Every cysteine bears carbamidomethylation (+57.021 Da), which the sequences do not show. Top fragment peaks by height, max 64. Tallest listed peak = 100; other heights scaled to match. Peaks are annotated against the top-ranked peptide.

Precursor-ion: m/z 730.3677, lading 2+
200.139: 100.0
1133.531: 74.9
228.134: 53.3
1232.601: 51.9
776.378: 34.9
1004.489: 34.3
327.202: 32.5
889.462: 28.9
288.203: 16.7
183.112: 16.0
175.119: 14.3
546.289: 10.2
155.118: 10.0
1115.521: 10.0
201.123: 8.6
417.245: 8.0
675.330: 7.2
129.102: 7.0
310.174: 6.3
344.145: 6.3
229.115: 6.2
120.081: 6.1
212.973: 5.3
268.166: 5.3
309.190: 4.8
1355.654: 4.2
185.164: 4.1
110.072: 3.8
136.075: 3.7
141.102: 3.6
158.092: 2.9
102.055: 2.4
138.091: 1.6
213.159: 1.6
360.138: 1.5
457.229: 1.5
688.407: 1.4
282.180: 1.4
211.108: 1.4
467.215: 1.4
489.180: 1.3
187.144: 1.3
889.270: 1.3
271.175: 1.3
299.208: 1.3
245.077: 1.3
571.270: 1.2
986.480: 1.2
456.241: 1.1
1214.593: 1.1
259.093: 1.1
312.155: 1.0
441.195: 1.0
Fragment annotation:
102.055  immonium E
158.092  y1-NH3
175.119  y1
185.164  internal LV-CO
200.139  a2
211.108  b2-NH3
213.159  internal LV
228.134  b2
245.077  internal ED
259.093  internal EE
271.175  y2-NH3
288.203  y2
299.208  a3
309.190  b3-H2O
310.174  b3-NH3
327.202  b3
344.145  internal VED
360.138  internal TEE
417.245  y3
456.241  b4
457.229  internal LVED
489.180  internal TEEE
546.289  y4
571.270  b5
675.330  y5
776.378  y6
889.462  y7
986.480  y8-H2O
1004.489  y8
1115.521  y9-H2O
1133.531  y9
1214.593  y10-H2O
1232.601  y10
Proposed sequence: NLVEDITEEEIR (firm)
PTMs: none; Intensity explained: 85%; Measured neutral mass: 1458.721 Da

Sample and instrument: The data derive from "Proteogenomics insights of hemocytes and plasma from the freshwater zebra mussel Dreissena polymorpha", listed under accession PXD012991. The sample analysed here came from Dreissena polymorpha. The digest was prepared with trypsin. The instrument was Q Exactive.